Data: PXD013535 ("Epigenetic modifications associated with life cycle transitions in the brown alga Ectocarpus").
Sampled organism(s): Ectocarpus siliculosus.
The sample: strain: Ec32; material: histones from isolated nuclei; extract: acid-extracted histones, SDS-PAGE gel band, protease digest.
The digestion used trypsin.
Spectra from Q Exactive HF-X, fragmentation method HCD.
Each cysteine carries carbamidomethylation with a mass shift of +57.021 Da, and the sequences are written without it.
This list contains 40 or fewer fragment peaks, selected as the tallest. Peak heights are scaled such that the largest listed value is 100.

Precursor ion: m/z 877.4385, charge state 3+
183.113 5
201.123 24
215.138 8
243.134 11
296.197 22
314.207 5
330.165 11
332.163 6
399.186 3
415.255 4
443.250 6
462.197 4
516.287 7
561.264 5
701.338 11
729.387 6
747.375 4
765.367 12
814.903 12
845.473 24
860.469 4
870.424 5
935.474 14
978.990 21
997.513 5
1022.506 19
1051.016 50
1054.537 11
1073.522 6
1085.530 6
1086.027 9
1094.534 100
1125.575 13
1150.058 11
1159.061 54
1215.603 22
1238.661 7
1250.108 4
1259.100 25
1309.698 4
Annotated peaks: {"y6": 729.387, "y9": 1073.522, "y12(2+)": 701.338, "y13(2+)": 765.367, "y14(2+)": 814.903, "y16(2+)": 935.474, "y17(2+)": 978.990, "y18(2+)": 1022.506, "y19(2+)": 1051.016, "y20(2+)": 1094.534, "y21(2+)": 1159.061, "y22(2+)": 1215.603, "b2": 201.123, "b3": 314.207, "b4": 443.250, "y15-NH3(2+)": 870.424, "y20-H2O(2+)": 1085.530, "y20-NH3(2+)": 1086.027, "y21-H2O(2+)": 1150.058, "y23-H2O(2+)": 1250.108, "b2-H2O": 183.113, "b3-H2O": 296.197, "a4": 415.255, "LE-CO internal": 215.138, "LE internal": 243.134, "SLE internal": 330.165}
Assignment: ISLESGSSIQVQGRDEQSPSQLER 99%
Modifications: none
Calculated monoisotopic mass: 2629.2944 Da
Precursor mass error: -0.3 ppm
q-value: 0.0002
Protein match: K Homology domain-containing protein (Esi_0037_0044, D8LLL1)
Observed mass: 2629.294 Da
Stretches of unproven order: I1-S2, I9-Q10, G13-D15, E16-S18, P19-R24